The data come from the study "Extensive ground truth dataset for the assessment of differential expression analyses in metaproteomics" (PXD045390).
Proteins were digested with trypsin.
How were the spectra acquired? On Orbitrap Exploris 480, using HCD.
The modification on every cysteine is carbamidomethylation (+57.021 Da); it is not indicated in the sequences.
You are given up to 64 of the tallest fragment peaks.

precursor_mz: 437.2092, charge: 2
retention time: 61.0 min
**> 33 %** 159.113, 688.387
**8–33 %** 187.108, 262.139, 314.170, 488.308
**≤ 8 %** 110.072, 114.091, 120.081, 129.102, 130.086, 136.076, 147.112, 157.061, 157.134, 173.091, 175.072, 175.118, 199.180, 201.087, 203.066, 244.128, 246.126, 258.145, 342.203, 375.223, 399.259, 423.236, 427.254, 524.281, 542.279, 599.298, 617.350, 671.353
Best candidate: SDFTFTR (prob. 0.90)
Mass error: +1.2 ppm
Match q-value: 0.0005
What each peak is:
120.081,imm(F)
175.072,a2
175.118,y1
203.066,b2
423.236,y3
524.281,y4
671.353,y5